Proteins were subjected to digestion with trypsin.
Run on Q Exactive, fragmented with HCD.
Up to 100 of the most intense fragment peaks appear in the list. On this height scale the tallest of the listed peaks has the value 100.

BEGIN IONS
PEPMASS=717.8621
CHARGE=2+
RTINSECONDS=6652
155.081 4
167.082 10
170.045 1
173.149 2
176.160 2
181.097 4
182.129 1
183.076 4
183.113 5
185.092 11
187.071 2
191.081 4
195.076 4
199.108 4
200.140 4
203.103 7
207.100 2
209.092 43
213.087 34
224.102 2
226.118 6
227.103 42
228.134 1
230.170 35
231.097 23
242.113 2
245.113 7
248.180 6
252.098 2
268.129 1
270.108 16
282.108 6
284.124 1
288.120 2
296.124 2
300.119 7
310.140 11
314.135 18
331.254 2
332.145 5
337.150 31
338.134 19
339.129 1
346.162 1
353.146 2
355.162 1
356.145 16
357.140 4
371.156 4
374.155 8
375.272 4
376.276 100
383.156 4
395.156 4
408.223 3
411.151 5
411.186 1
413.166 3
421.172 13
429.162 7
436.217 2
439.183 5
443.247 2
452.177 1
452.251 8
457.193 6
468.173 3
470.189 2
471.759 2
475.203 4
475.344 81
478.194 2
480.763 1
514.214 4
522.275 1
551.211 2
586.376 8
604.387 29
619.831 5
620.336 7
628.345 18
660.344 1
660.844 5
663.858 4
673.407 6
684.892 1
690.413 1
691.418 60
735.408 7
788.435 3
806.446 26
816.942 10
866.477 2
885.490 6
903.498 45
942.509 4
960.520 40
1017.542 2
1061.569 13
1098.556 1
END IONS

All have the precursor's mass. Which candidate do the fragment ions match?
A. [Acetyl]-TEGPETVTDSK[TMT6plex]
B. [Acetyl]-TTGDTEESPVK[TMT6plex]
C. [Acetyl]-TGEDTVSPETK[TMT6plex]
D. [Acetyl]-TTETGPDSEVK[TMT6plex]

Answer: D
The counts of b and y ions that match are 1 for A, 3 for B, 1 for C and 13 for D.

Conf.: 0.99
Annotated peaks:
GP internal	155.081
PD-CO internal	185.092
TE-CO internal	203.103
PD internal	213.087
b2-H2O+	227.103
cleaved tag	230.170
TE internal	231.097
b2+	245.113
GPD internal	270.108
PDS-H2O internal	282.108
ETG internal	288.120
PDS internal	300.119
TET-H2O internal	314.135
TET internal	332.145
a3+	346.162
b3-H2O+	356.145
GPDS internal	357.140
TGPD internal	371.156
b3+	374.155
y1+	376.276
PDSE internal	429.162
y6-H2O++	443.247
y6++	452.251
b4-H2O+	457.193
y7-H2O++	471.759
b4+	475.203
y2+	475.344
y7++	480.763
b5-H2O+	514.214
y3-H2O+	586.376
y3+	604.387
y4-H2O+	673.407
y4+	691.418
y5-H2O+	788.435
y5+	806.446
y6-H2O+	885.490
y6+	903.498
y7-H2O+	942.509
y7+	960.520
y8+	1061.569